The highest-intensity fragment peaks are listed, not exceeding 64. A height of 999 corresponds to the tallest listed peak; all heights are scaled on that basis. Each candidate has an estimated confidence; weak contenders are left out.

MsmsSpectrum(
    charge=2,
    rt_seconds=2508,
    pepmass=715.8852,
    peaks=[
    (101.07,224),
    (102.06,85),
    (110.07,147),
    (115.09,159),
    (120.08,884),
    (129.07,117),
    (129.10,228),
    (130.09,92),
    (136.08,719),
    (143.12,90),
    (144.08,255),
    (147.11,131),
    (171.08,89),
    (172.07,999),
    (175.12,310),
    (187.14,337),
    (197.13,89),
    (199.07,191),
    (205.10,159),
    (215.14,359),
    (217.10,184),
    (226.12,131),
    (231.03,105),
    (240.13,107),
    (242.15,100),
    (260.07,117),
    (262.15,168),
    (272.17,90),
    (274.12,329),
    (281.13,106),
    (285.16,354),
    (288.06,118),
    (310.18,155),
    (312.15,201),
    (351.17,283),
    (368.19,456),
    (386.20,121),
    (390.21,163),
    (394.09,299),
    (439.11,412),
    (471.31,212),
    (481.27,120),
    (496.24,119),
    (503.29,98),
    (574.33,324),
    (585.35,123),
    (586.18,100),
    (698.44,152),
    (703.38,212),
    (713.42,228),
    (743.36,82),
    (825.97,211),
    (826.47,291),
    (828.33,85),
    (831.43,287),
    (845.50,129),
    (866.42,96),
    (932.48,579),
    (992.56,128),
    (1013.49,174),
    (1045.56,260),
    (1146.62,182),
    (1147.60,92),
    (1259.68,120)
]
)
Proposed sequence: [Carbamyl]-QLTLTQEALQSR (confident, 99%)
Modified residues: carbamylation on the N-terminus | Formula: C59H103N19O22 | Monoisotopic mass: 1429.7525 Da | Share of listed intensity explained: 37% | Bonds covered: 11 of 11 | Source protein: Golgin subfamily A member 3 (GOLGA3, Q08378) | Protein positions: 725-736 | Residues whose order the peaks leave open: none
Marked peaks: {"immonium Q": 101.07, "immonium E": 102.06, "a1": 144.08, "b1": 172.07, "y1": 175.12, "y2": 262.15, "b2": 285.16, "b3-H2O": 368.19, "b3": 386.20, "y3": 390.21, "b4-H2O": 481.27, "y4": 503.29, "y5": 574.33, "y6": 703.38, "y7": 831.43, "y8": 932.48, "y9": 1045.56, "y10": 1146.62}

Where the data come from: The sample comes from Homo sapiens. Experimental condition: material: lung tissue; clinical group: lung squamous cell carcinoma tumor; method: label-free LC-MS/MS, Q Exactive, basic reversed-phase fractionation; fraction: bRPLC fraction 02. Digestion of the proteins employed trypsin. How were the ions fragmented? By HCD.